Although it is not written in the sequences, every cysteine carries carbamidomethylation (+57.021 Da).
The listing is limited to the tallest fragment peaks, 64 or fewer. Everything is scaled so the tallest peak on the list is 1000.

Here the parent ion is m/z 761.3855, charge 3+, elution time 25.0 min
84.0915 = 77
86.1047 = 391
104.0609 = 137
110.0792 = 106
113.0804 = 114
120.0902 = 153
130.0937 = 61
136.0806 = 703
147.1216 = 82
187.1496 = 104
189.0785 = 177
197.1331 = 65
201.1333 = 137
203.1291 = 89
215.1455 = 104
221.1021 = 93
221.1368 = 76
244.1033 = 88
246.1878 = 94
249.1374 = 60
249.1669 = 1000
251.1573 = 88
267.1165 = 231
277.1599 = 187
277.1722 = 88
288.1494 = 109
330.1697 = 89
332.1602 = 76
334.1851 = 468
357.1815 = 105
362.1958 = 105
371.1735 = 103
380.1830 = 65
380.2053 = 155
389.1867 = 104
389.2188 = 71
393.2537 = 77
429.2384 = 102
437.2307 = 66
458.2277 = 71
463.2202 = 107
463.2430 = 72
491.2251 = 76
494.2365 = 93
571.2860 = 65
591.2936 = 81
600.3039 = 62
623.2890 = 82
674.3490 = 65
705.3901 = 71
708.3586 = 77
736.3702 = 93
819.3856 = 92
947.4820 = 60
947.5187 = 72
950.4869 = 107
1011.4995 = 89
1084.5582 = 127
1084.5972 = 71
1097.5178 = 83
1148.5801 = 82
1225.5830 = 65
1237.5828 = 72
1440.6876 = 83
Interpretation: LYGMVTLDQIHEIM(+15.99)QTFVK [0.90]
Bonds covered: 6 of 18; Taxon: Helicobacter pylori; Residues the ladder does not order: L1-Y2, M4-I10, E12-T16, V18-K19
Fragment matches: 246.1878 [y2]; 393.2537 [y3]; 197.1331 [y3²⁺]; 1011.4995 [y8]; 1148.5801 [y9]; 277.1599 [b2]; 334.1851 [b3]; 130.0937 [y1-NH3]; 1084.5972 [y9-CH4SO]; 249.1669 [a2]; 330.1697 [internal TLD]; 357.1815 [internal LDQ]; 380.2053 [internal IHE]; 389.1867 [internal IM(+15.99)Q]; 429.2384 [internal VTLD]; 458.2277 [internal TLDQ]; 136.0806 [Y immonium]

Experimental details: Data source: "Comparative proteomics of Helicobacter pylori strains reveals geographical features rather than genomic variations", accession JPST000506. Sample conditions: organism: Helicobacter pylori. The sample was digested using trypsin.